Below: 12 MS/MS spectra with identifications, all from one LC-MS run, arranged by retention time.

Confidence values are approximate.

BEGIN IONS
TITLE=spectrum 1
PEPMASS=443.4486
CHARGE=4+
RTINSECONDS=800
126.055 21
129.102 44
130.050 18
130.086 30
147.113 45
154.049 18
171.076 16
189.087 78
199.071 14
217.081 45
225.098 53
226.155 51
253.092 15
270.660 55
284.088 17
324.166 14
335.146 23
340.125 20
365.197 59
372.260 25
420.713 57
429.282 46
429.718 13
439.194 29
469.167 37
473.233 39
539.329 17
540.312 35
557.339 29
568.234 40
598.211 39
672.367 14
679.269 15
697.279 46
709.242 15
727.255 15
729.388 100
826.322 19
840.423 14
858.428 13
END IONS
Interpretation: VSHDEEESEGDQGPKK (very strong, 99%)
PTMs: none
Calculated monoisotopic mass: 1769.7704 Da
Protein match: DEK-C domain-containing protein (AXG93_2958s1190, A0A176VFR9)
Peak labels:
147.11 → y1
372.26 → y3
429.28 → y4
557.34 → y5
672.37 → y6
729.39 → y7
365.20 → y7 2+
858.43 → y8
429.72 → y8 2+
473.23 → y9 2+
324.17 → b3
439.19 → b4
568.23 → b5
697.28 → b6
826.32 → b7
129.10 → y1-H2O
130.09 → y1-NH3
540.31 → y5-NH3
270.66 → y5-NH3 2+
840.42 → y8-H2O
420.71 → y8-H2O 2+
679.27 → b6-H2O
189.09 → int. ES-CO
199.07 → int. ES-H2O
217.08 → int. ES
225.10 → int. SH
226.16 → int. PK
253.09 → int. HD
340.13 → int. SHD
469.17 → int. SHDE

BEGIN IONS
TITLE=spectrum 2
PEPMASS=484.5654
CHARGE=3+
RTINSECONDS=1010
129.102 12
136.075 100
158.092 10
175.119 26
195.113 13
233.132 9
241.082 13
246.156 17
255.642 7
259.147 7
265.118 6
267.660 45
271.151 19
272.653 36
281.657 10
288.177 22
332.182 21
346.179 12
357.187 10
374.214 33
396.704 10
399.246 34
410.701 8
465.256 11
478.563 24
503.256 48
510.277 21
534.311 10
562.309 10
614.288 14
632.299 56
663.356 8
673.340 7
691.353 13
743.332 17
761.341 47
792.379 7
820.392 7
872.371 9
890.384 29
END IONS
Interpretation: RNKYEEEEQAR (very strong, 99%)
PTMs: none
Calculated monoisotopic mass: 1450.6801 Da
Protein match: Uncharacterized protein (AXG93_4079s1300, A0A176VT94)
Peak labels:
175.12 → y1
246.16 → y2
374.21 → y3
503.26 → y4
632.30 → y5
761.34 → y6
890.38 → y7
271.15 → b2
399.25 → b3
562.31 → b4
281.66 → b4 2+
691.35 → b5
346.18 → b5 2+
820.39 → b6
410.70 → b6 2+
158.09 → y1-NH3
357.19 → y3-NH3
614.29 → y5-H2O
743.33 → y6-H2O
872.37 → y7-H2O
272.65 → b4-H2O 2+
673.34 → b5-H2O
534.31 → a4
663.36 → a5
478.56 → precursor-H2O 3+
136.08 → imm(Y)

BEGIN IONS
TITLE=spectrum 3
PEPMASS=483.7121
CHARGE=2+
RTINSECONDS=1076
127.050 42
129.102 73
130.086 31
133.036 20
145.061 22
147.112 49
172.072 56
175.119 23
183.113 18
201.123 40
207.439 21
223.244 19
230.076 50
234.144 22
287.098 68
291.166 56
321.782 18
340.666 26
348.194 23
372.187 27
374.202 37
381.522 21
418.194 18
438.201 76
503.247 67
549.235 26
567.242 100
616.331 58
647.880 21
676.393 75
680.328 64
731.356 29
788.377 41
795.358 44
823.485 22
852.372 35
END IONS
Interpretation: GGGDLEM(ox)GSK (very strong, 99%)
PTMs: oxidation on M7
Calculated monoisotopic mass: 965.4124 Da
Peak labels:
147.11 → y1
234.14 → y2
291.17 → y3
438.20 → y4
567.24 → y5
680.33 → y6
340.67 → y6 2+
795.36 → y7
852.37 → y8
172.07 → b3
287.10 → b4
129.10 → y1-H2O
130.09 → y1-NH3
374.20 → y4-CH4SO
503.25 → y5-CH4SO
549.24 → y5-H2O
616.33 → y6-CH4SO
731.36 → y7-CH4SO
788.38 → y8-CH4SO
127.05 → int. GS-H2O
145.06 → int. GS
230.08 → int. GGD

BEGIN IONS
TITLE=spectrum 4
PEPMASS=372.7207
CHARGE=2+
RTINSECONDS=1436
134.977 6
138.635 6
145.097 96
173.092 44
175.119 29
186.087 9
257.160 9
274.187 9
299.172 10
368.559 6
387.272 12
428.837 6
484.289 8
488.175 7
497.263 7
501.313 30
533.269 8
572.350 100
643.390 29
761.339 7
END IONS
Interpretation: TAANIVR (very strong, 99%)
PTMs: none
Calculated monoisotopic mass: 743.4290 Da
Protein match: Proteasome subunit beta (AXG93_1772s1000, A0A176WGP5)
Peak labels:
175.12 → y1
274.19 → y2
387.27 → y3
501.31 → y4
572.35 → y5
643.39 → y6
173.09 → b2
257.16 → y2-NH3
484.29 → y4-NH3
145.10 → a2
186.09 → int. AN
299.17 → int. ANI

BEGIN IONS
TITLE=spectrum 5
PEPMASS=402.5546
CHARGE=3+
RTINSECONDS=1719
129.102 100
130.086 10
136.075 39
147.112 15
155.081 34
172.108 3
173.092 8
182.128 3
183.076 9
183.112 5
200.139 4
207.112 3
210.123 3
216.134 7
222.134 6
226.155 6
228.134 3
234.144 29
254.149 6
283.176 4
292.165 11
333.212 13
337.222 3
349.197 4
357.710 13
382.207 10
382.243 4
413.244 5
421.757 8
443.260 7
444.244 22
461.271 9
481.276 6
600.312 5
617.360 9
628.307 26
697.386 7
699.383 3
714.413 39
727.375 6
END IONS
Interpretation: EAYKPGVQVSK (very strong, 99%)
PTMs: none
Calculated monoisotopic mass: 1204.6452 Da
Protein match: Uncharacterized protein (AXG93_3052s1140, A0A176WJ33)
Peak labels:
147.11 → y1
234.14 → y2
333.21 → y3
461.27 → y4
617.36 → y6
714.41 → y7
357.71 → y7 2+
421.76 → y8 2+
129.10 → y1-H2O
130.09 → y1-NH3
216.13 → y2-H2O
443.26 → y4-H2O
444.24 → y4-NH3
222.13 → y4-H2O 2+
697.39 → y7-NH3
349.20 → y7-NH3 2+
413.24 → y8-NH3 2+
183.08 → b2-H2O
628.31 → b6-H2O
727.38 → b7-H2O
173.09 → a2
155.08 → int. PG
200.14 → int. VQ-CO
226.16 → int. KP
228.13 → int. VQ
254.15 → int. PGV
283.18 → int. KPG
292.17 → int. YK
382.21 → int. PGVQ
382.24 → int. KPGV
481.28 → int. PGVQV
136.08 → imm(Y)

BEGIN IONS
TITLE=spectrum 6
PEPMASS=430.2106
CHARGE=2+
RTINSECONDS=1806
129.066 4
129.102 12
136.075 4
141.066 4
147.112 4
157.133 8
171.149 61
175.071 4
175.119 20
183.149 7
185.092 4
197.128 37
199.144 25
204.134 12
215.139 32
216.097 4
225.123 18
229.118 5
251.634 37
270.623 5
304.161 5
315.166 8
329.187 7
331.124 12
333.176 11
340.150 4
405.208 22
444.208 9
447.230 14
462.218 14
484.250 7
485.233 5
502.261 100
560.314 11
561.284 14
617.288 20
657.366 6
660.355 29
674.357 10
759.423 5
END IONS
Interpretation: ELDPTER (very strong, 99%)
PTMs: none
Calculated monoisotopic mass: 858.4083 Da
Peak labels:
175.12 → y1
304.16 → y2
405.21 → y3
502.26 → y4
251.63 → y4 2+
617.29 → y5
484.25 → y4-H2O
485.23 → y4-NH3
225.12 → b2-H2O
340.15 → b3-H2O
215.14 → a2
229.12 → int. LD
Looks chimeric with: VVVVEEGK (2+), giving y1 147.11, b2 199.14, y2 204.13, y3 333.18, y4 462.22, y5 561.28, y6 660.36, y7 759.42

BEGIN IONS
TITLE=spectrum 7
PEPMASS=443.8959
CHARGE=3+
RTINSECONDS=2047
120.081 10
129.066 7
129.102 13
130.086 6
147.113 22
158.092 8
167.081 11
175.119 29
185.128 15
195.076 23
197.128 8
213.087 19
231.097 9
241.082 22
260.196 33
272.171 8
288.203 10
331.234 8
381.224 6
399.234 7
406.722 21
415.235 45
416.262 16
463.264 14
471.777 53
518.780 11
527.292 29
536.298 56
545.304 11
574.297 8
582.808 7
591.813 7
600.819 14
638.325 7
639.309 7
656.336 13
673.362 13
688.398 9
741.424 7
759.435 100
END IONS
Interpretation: EEELRQEQLR (very strong, 99%)
PTMs: none
Calculated monoisotopic mass: 1328.6684 Da
Peak labels:
175.12 → y1
288.20 → y2
416.26 → y3
545.30 → y4
673.36 → y5
415.24 → y6 2+
471.78 → y7 2+
536.30 → y8 2+
600.82 → y9 2+
158.09 → y1-NH3
399.23 → y3-NH3
527.29 → y4-H2O
656.34 → y5-NH3
406.72 → y6-NH3 2+
463.26 → y7-NH3 2+
591.81 → y9-H2O 2+
241.08 → b2-H2O
639.31 → b5-H2O
231.10 → a2

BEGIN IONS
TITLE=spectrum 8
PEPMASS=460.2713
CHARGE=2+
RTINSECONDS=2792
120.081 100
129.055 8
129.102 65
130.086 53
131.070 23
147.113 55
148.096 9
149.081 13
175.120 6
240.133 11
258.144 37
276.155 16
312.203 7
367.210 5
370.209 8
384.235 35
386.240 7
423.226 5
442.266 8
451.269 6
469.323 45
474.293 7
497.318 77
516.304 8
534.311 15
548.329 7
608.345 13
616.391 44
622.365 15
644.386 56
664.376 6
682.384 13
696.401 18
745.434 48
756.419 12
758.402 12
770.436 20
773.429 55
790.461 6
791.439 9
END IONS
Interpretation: RINIFEK (very strong, 99%)
PTMs: none
Calculated monoisotopic mass: 918.5287 Da
Peak labels:
147.11 → y1
276.16 → y2
423.23 → y3
384.24 → b3
497.32 → b4
644.39 → b5
773.43 → b6
129.10 → y1-H2O
130.09 → y1-NH3
258.14 → y2-H2O
367.21 → b3-NH3
469.32 → a4
616.39 → a5
745.43 → a6
451.27 → precursor-H2O 2+
120.08 → imm(F)

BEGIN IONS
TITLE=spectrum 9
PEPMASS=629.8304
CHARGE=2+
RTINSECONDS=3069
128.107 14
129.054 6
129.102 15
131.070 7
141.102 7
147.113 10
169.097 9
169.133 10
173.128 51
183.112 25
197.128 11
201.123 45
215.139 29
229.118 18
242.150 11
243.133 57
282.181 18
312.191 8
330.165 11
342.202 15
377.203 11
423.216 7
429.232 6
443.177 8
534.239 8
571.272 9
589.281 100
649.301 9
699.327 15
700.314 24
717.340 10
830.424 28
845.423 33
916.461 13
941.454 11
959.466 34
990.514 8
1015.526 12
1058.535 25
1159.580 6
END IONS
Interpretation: VTVELQPDTEK (very strong, 99%)
PTMs: none
Calculated monoisotopic mass: 1257.6452 Da
Peak labels:
147.11 → y1
377.20 → y3
589.28 → y5
717.34 → y6
830.42 → y7
959.47 → y8
1058.54 → y9
1159.58 → y10
201.12 → b2
429.23 → b4
129.10 → y1-H2O
571.27 → y5-H2O
699.33 → y6-H2O
700.31 → y6-NH3
941.45 → y8-H2O
183.11 → b2-H2O
282.18 → b3-H2O
173.13 → a2
215.14 → int. EL-CO
229.12 → int. VE
242.15 → int. LQ
243.13 → int. EL
330.17 → int. TVE
342.20 → int. VEL
443.18 → int. PDTE

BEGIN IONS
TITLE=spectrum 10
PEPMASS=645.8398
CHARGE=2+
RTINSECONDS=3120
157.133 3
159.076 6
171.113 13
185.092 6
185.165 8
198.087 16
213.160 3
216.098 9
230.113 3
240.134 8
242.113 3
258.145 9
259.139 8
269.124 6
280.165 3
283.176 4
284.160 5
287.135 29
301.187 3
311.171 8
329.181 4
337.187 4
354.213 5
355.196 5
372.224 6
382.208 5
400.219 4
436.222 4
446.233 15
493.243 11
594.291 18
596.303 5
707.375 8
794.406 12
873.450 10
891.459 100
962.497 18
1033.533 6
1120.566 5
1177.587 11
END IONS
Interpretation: IGSAAPSITGGTMK (very strong, 99%)
PTMs: none
Calculated monoisotopic mass: 1289.6649 Da
Protein match: Uncharacterized protein (Mp_6g00580, A0AAF6BM42)
Peak labels:
436.22 → y4
493.24 → y5
594.29 → y6
707.38 → y7
794.41 → y8
891.46 → y9
446.23 → y9 2+
962.50 → y10
1033.53 → y11
1120.57 → y12
1177.59 → y13
171.11 → b2
258.15 → b3
329.18 → b4
400.22 → b5
873.45 → y9-H2O
240.13 → b3-H2O
311.17 → b4-H2O
382.21 → b5-H2O
301.19 → a4
372.22 → a5
159.08 → int. SA
185.09 → int. PS
198.09 → int. GSA-H2O
216.10 → int. GSA
230.11 → int. SAA
287.14 → int. GSAA

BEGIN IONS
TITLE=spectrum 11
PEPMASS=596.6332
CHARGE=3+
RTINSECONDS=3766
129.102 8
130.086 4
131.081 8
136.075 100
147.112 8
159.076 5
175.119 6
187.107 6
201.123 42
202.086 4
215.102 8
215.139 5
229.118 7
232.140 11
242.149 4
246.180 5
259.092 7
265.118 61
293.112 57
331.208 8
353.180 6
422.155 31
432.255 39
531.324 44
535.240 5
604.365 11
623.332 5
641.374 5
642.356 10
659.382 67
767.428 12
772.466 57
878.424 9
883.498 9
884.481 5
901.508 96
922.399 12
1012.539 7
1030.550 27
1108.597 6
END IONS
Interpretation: DLENAHGGAGVYSASLVK (strong, 90%)
PTMs: none
Calculated monoisotopic mass: 1786.8850 Da
Peak labels:
147.11 → y1
246.18 → y2
604.37 → y6
767.43 → y7
1108.60 → y12
623.33 → y13 2+
229.12 → b2
922.40 → b10
129.10 → y1-H2O
130.09 → y1-NH3
215.14 → y4-NH3 2+
201.12 → a2
136.08 → imm(Y)
Looks chimeric with: YEELQVTVGR (2+), giving y1 175.12, y2 232.14, b2 293.11, y3 331.21, b3 422.16, y4 432.26, y5 531.32, b4 535.24, y6 659.38, y7 772.47, y8 901.51, y9 1030.55

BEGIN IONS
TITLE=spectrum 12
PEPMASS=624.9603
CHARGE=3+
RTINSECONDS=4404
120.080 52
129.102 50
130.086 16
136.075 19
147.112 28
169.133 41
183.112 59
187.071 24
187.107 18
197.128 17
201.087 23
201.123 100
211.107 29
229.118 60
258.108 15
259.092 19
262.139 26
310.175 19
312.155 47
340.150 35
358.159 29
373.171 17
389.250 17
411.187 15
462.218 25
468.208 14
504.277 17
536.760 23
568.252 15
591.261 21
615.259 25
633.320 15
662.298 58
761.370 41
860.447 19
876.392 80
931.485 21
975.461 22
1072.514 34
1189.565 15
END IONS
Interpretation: EVEAGEVSPVDVAEAEDK (very strong, 99%)
PTMs: none
Calculated monoisotopic mass: 1871.8636 Da
Protein match: Uncharacterized protein (AXG93_163s1270, A0A176VCA7)
Peak labels:
147.11 → y1
262.14 → y2
462.22 → y4
591.26 → y5
662.30 → y6
761.37 → y7
876.39 → y8
975.46 → y9
1072.51 → y10
536.76 → y10 2+
229.12 → b2
358.16 → b3
615.26 → b6
129.10 → y1-H2O
130.09 → y1-NH3
373.17 → y3-H2O
211.11 → b2-H2O
340.15 → b3-H2O
411.19 → b4-H2O
468.21 → b5-H2O
201.12 → a2
169.13 → int. PV-CO
187.07 → int. GE
187.11 → int. VS
197.13 → int. PV
201.09 → int. EA
258.11 → int. EAG
312.16 → int. PVD

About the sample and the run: Species sampled: Marchantia polymorpha. The peptides come from proteins digested with trypsin. Fragmentation by HCD; spectra measured on Orbitrap Exploris 480.